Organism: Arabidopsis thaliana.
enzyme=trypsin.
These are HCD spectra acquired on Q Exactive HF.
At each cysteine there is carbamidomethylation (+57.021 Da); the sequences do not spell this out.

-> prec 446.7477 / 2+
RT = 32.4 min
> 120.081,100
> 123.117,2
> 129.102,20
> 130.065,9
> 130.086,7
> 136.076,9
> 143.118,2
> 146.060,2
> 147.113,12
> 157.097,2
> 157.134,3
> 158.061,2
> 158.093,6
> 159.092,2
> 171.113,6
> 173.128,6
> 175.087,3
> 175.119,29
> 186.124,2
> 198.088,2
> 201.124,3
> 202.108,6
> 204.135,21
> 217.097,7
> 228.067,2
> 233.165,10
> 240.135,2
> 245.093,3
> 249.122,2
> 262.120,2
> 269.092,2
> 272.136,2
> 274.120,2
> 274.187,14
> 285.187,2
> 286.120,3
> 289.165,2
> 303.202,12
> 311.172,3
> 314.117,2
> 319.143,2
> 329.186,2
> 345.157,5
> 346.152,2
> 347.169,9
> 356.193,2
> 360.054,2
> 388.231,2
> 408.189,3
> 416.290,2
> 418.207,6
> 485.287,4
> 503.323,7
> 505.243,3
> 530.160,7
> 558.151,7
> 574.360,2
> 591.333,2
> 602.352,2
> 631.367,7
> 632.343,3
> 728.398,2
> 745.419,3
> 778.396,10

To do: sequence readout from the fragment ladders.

For the precursor at m/z 446.7477 in charge state 2+, the neutral mass is 891.481 Da.

y ions read from the C-terminal end; the starting point is water plus a proton (19.018):
y1 147.113: +128.095 = K
y2 204.135: +57.022 = G
y3 303.202: +99.067 = V
y4 416.290: +113.088 = L/I
y5 503.323: +87.033 = S
y6 574.360: +71.037 = A
y7 631.367: +57.007 = G
y8 745.419: +114.052 = N
Last y ion to MH+: 147.07 = F

b-ion ladder, read starting at the N-terminus, from a single proton (1.007):
b2 262.120: +261.113 = a gap that may be F + N (this step gives no order)
b3 319.143: +57.023 = G

The matched sequence, FNGASLVGK, has a theoretical mass of 891.481 Da. The ladders do not distinguish L from I.

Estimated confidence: near certain, 99%
Fragment matches:
- Imm-F, 120.081
- y(1)-H2O, 129.102
- y(1)-NH3, 130.086
- y(1), 147.113
- int(VG), 157.097
- int(SL-CO), 173.128
- y(2)-H2O, 186.124
- int(SL), 201.124
- y(2), 204.135
- b(2)-NH3, 245.093
- b(2), 262.120
- y(3), 303.202
- b(3), 319.143
- int(GASL), 329.186
- y(4), 416.290
- y(5), 503.323
- y(6), 574.360
- y(7), 631.367
- y(8)-NH3, 728.398
- y(8), 745.419